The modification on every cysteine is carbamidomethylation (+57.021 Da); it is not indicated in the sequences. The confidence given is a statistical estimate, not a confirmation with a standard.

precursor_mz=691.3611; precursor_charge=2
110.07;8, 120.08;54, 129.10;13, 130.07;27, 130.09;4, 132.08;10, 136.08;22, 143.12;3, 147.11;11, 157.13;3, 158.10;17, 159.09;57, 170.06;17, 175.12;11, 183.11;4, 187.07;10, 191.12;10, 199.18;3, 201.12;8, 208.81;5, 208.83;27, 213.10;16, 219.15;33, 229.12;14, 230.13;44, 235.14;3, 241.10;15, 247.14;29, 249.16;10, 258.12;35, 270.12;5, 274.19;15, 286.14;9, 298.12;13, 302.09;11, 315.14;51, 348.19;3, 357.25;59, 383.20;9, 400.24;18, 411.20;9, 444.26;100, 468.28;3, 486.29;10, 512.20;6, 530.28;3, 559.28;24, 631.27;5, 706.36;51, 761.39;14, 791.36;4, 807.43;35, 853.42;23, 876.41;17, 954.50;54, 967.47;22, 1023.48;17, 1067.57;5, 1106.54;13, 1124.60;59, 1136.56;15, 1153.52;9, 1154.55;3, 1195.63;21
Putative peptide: WAGLFTGYEPLK 99%
Precursor error: -0.1 ppm
Explained intensity: 43%
Observed mass: 1380.708 Da
Order not fixed by the main ion series: T6-Y8, P10-L11
Ion assignments:
120.08	F immonium
129.10	y1-H2O
130.09	y1-NH3
136.08	Y immonium
147.11	y1
159.09	W immonium
230.13	a2
258.12	b2
315.14	b3
357.25	y3
468.28	y4-H2O
486.29	y4
807.43	y7
954.50	y8
1067.57	y9
1124.60	y10
1195.63	y11

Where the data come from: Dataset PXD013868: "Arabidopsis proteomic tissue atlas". Organism(s): Arabidopsis thaliana. Conditions of this sample: strain: Columbia-0; genotype: wild type. Cleaved with trypsin. Spectra from Q Exactive HF, fragmentation method HCD.